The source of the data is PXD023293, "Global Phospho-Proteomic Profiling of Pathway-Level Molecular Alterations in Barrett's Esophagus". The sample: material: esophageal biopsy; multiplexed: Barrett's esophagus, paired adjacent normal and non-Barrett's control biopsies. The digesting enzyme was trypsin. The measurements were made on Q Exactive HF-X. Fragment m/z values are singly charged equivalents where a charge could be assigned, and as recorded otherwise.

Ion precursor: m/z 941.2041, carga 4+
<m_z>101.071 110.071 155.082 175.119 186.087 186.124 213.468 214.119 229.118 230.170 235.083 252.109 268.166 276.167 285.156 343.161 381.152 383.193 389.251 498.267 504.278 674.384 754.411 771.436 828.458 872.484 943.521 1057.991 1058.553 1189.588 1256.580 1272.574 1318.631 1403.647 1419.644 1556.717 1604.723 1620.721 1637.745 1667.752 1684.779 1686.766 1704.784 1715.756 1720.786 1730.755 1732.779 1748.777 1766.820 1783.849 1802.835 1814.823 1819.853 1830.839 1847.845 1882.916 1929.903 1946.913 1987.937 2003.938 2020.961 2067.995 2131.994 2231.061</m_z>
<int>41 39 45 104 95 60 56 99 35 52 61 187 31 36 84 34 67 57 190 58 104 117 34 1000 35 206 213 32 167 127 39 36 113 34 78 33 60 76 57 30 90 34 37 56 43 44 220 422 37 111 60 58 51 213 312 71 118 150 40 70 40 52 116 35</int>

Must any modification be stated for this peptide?
The answer is yes: oxidation on M6 and a TMT 6/10/11-plex tag on K7.

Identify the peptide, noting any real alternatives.
NHEEEM(+15.99)K(+229.16)EFSNQVVGQVNVEMDATPGIDLTR (confidence 99%)

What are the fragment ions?
imm. Q 101.071
imm. H 110.071
int(PG) 155.082
y1 175.119
int(GQ) 186.087
y3-H2O++ 186.124
int(VN) 214.119
int(VE) 229.118
cleaved tag 230.170
b2-NH3 235.083
b2 252.109
int(PGI) 268.166
y2 276.167
int(VGQ) 285.156
int(NVE) 343.161
b3 381.152
int(PGID) 383.193
y3 389.251
y4 504.278
y6 674.384
y7-NH3 754.411
y7 771.436
y8 872.484
y9 943.521
b16-NH3++ 1057.991
y10 1058.553
y11 1189.588
b8 1272.574
y12 1318.631
b9 1419.644
b11-CH4SO 1556.717
b11 1620.721
b12-CH4SO 1684.779
a12 1720.786
b12-H2O 1730.755
b12 1748.777
b13-CH4SO 1783.849
a13 1819.853
b13 1847.845
b14-CH4SO 1882.916
b14 1946.913
b15 2003.938
b16-CH4SO 2067.995
b16 2131.994
b17 2231.061

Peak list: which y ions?
y1, y2, y3, y4, y6, y7, y8, y9, y10, y11 and y12.

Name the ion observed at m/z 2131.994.
The signal at m/z 2131.994 is annotated b16: the first 16 residues (NHEEEMKEFSNQVVGQ), charge 1+.